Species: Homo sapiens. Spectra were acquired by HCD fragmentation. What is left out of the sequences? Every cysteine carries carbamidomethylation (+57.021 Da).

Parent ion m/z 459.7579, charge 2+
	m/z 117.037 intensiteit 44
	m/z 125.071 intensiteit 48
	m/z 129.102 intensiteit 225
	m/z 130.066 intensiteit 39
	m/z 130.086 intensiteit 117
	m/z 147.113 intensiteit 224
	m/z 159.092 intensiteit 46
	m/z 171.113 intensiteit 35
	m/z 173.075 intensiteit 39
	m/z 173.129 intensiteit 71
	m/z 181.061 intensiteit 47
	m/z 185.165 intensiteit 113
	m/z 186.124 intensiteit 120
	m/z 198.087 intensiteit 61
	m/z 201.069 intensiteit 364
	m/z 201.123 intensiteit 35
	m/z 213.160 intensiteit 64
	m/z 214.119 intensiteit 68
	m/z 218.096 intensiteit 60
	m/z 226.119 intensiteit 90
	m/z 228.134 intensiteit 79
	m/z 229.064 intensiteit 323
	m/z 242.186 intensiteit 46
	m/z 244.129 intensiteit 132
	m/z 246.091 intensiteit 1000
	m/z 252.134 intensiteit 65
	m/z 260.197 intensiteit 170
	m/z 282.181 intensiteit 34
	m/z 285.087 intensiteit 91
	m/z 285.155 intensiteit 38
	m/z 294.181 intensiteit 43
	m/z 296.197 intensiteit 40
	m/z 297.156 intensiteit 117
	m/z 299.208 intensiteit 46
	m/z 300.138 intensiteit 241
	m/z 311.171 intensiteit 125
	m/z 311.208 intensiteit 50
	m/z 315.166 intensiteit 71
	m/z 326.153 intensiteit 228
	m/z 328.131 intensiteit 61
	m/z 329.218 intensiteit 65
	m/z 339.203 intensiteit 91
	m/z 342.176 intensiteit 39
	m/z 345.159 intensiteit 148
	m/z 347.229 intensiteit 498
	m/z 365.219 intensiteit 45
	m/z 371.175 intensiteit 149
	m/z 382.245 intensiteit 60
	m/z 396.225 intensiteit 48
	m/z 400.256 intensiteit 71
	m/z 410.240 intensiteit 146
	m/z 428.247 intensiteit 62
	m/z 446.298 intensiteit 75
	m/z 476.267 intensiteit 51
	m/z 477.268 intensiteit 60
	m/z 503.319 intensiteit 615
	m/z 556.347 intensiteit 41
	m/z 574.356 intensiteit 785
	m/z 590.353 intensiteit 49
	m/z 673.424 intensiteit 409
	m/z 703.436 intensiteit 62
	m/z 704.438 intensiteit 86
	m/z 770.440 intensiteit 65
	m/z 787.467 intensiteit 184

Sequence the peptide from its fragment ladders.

With m/z 459.7579 and charge 2+, the precursor has a neutral mass of 917.501 Da.

y ions: C-terminus first, starting mass water plus a proton (19.018):
y1 147.113: +128.095 = K
y2 260.197: +113.084 = L/I
y3 347.229: +87.032 = S
y4 446.298: +99.069 = V
y5 503.319: +57.021 = G
y6 574.356: +71.037 = A
y7 673.424: +99.068 = V
y8 787.467: +114.043 = N
Delta mass, final y ion to intact peptide (MH+): 131.04 = M

b ladder as read from the N-terminus, with a proton (1.007) as the base:
b2 246.091: +245.084 = maybe M + N; order not shown
b3 345.159: +99.068 = V

Calculated mass 917.500 Da; matched peptide MNVAGVSLK. The ladders do not distinguish L from I.

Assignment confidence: 99%
Marked peaks:
y1	147.113
y2	260.197
y3	347.229
y4	446.298
y5	503.319
y6	574.356
y7	673.424
y8	787.467
b2	246.091
b3	345.159
y1-H2O	129.102
y1-NH3	130.086
y2-H2O	242.186
y3-H2O	329.218
y6-H2O	556.347
y8-NH3	770.440
b2-NH3	229.064
b3-NH3	328.131
a2	218.096
int VA	171.113
int SL-CO	173.129
int NV-CO	186.124
int SL	201.123
int NV	214.119
int GVS-H2O	226.119
int VAG	228.134
int GVS	244.129
int NVA	285.155
int AGVS	315.166
int NVAG	342.176